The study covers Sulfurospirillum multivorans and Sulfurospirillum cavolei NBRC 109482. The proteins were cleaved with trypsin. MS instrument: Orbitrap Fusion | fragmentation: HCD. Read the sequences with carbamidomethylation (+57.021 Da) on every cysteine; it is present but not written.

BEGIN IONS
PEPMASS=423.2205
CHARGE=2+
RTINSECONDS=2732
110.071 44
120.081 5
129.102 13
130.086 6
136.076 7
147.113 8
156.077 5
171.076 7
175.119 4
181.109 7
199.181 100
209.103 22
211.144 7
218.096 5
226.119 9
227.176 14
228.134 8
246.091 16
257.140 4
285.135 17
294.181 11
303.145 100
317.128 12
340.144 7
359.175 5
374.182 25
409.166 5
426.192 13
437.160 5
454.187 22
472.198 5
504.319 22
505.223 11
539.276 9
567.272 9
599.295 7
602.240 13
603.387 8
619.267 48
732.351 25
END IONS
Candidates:
1. IINMAHF | 99%
Modifications: none; Molecular formula: C39H60N10O9S; Monoisotopic mass: 844.4265 Da; Error: -0.1 ppm; Bond coverage: 5 of 6; Protein: Histidine--tRNA ligase (hisS, A0AA86DZV1); Position in protein: 396-402; Taxon: Sulfurospirillum multivorans; Stretches of unproven order: H6-F7
What each peak is: immonium H 110.07, immonium F 120.08, int. AH-CO 181.11, a2 199.18, int. AH 209.10, int. NM-CO 218.10, b2 227.18, int. IN 228.13, int. NM 246.09, y2-H2O 285.14, y2 303.15, int. NMA 317.13, int. MAH 340.14, int. INM 359.18, y3 374.18, int. NMAH 454.19, y4 505.22, y5-NH3 602.24, y5 619.27, y6 732.35